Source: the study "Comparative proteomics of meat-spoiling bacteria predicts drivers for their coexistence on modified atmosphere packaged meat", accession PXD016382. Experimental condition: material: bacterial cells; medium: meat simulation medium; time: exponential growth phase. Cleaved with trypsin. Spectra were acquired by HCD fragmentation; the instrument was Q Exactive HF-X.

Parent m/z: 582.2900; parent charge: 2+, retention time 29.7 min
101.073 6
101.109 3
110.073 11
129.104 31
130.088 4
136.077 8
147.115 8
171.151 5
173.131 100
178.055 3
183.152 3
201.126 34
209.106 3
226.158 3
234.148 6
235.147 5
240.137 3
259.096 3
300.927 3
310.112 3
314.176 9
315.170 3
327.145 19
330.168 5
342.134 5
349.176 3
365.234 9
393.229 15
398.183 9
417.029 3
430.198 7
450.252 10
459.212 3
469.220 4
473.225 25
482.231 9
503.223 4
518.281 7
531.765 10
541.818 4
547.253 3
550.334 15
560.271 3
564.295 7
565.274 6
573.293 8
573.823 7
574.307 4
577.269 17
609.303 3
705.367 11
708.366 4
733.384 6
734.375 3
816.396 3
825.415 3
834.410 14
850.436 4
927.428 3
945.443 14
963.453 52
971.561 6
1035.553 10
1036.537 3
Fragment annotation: y1 +K (147.115) | y3 +N(-nh3)A (315.170) | y4 +D (430.198) | y5 +F (577.269) | y6 +K (705.367) | y7 +E (834.410) | y8 +E (963.453) | y8^2+ (482.231) | y9^2+ +V (531.765) | b2 +TV (201.126) | b3 +E (330.168) | b4 +E (459.212) | b6 +KF (734.375) | y1-18 (129.104) | y1-17 (130.088) | y7-18 (816.396) | y8-18 (945.443) | y8-18^2+ (473.225) | a2 (173.131) | int(EE) (259.096) | immonium K (101.109)
ID: TVEEKFDN(-nh3)AK
ID confidence: 75%